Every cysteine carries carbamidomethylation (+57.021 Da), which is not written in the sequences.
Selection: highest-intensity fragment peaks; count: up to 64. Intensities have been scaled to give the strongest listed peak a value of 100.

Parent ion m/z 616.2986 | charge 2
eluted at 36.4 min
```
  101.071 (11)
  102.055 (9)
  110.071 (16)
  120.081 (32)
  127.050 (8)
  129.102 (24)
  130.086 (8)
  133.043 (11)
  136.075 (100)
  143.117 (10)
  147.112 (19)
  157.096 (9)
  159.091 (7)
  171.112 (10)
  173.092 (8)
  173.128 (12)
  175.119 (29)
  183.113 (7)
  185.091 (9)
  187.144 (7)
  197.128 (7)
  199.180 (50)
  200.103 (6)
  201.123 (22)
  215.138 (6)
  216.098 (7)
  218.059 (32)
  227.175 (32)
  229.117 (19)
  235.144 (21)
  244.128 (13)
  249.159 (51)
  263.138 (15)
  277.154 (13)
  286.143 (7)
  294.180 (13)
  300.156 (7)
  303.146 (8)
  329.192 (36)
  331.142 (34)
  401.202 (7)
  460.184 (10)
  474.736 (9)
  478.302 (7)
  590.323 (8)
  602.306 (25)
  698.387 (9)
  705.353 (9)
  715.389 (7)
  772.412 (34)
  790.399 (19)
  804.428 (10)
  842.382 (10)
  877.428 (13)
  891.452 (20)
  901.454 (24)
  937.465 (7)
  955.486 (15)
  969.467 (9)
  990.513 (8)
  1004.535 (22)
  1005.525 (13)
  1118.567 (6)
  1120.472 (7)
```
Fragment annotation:
imm E	102.055
a1	133.043
y1	175.119
b2	218.059
int(GLE)	300.156
a3	303.146
y3	329.192
b3	331.142
b4	460.184
y5	602.306
y6	715.389
y7	772.412
y8	901.454
Sequences that fit:
* CGLEGICIPGR (99%)
Calculated monoisotopic mass: 1230.5849 Da | Precursor error: -1.8 ppm | Bonds covered: 7 of 10 | Observed mass: 1230.583 Da

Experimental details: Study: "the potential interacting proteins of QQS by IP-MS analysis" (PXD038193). Species of origin: Arabidopsis thaliana. The sample: material: anthers; time: flower stage 12-15; genotype: wild type; extract: anti-FLAG immunoprecipitation. Peptides were produced with trypsin as the protease. The fragmentation method was HCD, and the measurements were made on LTQ.